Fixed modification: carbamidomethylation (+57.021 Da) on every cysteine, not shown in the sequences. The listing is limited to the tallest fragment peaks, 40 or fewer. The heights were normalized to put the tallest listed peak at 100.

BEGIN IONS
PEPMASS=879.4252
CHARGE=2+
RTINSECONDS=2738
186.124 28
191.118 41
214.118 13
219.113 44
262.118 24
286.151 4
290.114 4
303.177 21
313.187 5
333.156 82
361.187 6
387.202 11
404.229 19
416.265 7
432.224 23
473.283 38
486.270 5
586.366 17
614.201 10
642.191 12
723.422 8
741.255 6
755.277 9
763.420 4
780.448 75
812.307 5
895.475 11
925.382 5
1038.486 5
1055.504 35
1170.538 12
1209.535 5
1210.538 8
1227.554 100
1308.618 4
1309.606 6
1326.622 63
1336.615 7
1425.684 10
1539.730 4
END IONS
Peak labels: int. NV-CO = 186.12; a2+ = 191.12; int. NV = 214.12; b2+ = 219.11; int. FN = 262.12; y3-NH3+ = 286.15; y3+ = 303.18; int. NVV = 313.19; b3+ = 333.16; int. FNV = 361.19; a4+ = 404.23; y4+ = 416.27; b4+ = 432.22; y5+ = 473.28; y6+ = 586.37; y7+ = 723.42; y8-NH3+ = 763.42; y8+ = 780.45; y9+ = 895.48; y10-NH3+ = 1038.49; y10+ = 1055.50; y11+ = 1170.54; y12-H2O+ = 1209.54; y12-NH3+ = 1210.54; y12+ = 1227.55; y13-H2O+ = 1308.62; y13-NH3+ = 1309.61; y13+ = 1326.62; y14+ = 1425.68; y15+ = 1539.73
Candidate: AFNVVGDCDGHIGIGAR - 99%
PTMs: only the fixed ones; Molecular formula: C74H116N24O24S; Monoisotopic mass: 1756.8315 Da; Share of listed intensity explained: 91%; Bonds covered: 13 of 16; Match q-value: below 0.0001; Observed mass: 1756.836 Da; Residues the ladder does not order: A1-F2, G15-R17

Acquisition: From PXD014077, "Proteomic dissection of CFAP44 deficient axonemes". Sample from Leishmania mexicana MHOM/GT/2001/U1103. The sample: strain: MHOM/GT/2001/U1103 Cas9 T7; material: flagellar skeletons (axonemes) of promastigotes; genotype: parental (Cas9 T7); extract: detergent- and salt-insoluble flagellar skeleton fraction. Proteins were subjected to digestion with trypsin. Mass spectrometer: Q Exactive. Fragmentation method: HCD.